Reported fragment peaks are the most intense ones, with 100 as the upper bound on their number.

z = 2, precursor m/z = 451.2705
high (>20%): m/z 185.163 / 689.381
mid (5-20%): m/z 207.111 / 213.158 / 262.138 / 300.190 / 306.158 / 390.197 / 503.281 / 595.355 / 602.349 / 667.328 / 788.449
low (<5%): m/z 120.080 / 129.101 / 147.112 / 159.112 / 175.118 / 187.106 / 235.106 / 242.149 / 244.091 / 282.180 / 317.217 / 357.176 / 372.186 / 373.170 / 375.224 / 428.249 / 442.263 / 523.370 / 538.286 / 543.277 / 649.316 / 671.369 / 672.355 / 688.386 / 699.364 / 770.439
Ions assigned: 147.112 y1, 262.138 y2, 390.197 y3, 503.281 y4, 602.349 y5, 689.381 y6, 788.449 y7, 213.158 b2, 300.190 b3, 129.101 y1-H2O, 372.186 y3-H2O, 373.170 y3-NH3, 671.369 y6-H2O, 672.355 y6-NH3, 770.439 y7-H2O, 282.180 b3-H2O, 185.163 a2, 442.263 precursor-H2O++, 159.112 internal VS-CO, 187.106 internal VS, 242.149 internal LQ, 244.091 internal QD, 357.176 internal LQD, 428.249 internal SVLQ
Possible peptides:
- LVSVLQDK (99%)
Elemental formula: C40H72N10O13
Precursor mass error: -1.8 ppm
Intensity explained: 81%
Measured neutral mass: 900.526 Da
Order not shown by the fragments: none

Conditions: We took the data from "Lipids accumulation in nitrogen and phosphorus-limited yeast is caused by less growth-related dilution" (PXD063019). Species in the dataset: Yarrowia lipolytica and Rhodotorula toruloides. Experimental condition: strain: IFO0880; material: cells; method: label-free data-dependent acquisition, Orbitrap Fusion Lumos. The proteins had been digested by trypsin. Fragmentation = HCD.